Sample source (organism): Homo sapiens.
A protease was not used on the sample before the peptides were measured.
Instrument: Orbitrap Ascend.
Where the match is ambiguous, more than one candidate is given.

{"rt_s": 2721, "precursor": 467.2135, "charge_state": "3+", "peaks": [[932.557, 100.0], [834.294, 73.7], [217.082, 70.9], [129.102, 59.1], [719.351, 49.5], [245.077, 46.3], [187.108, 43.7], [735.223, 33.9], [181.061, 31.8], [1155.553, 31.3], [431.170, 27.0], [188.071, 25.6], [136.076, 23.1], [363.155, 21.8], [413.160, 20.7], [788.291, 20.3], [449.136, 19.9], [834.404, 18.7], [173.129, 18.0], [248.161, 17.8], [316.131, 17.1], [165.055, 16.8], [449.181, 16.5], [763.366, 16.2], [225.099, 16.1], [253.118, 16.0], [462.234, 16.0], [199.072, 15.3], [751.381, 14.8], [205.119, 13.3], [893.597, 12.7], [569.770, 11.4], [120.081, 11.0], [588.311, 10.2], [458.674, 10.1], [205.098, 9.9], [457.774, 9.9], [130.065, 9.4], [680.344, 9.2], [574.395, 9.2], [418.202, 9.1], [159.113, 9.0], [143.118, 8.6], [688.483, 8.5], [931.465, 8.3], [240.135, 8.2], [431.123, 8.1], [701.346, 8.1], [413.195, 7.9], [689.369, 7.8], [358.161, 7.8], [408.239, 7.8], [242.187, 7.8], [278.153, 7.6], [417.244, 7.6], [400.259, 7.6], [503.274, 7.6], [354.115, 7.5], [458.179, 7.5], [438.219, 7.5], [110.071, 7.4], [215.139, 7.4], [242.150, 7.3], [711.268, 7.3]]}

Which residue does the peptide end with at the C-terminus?
Tryptophan (W).

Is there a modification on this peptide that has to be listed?
Nope.

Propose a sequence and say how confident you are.
- DESHNQNLKEW | high

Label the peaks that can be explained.
110.071 Imm-H; 205.098 y(1); 217.082 a(2); 245.077 b(2); 316.131 y(2)-H2O; 413.160 b(7)++; 462.234 y(3); 569.770 y(9)-NH3++; 689.369 y(5); 711.268 b(6); 931.465 y(7); 1155.553 y(9)

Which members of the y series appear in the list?
y1, y3, y5, y7 and y9.

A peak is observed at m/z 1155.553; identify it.
The identity of the m/z 1155.553 peak is y(9): the last 9 residues (SHNQNLKEW), charge 1+.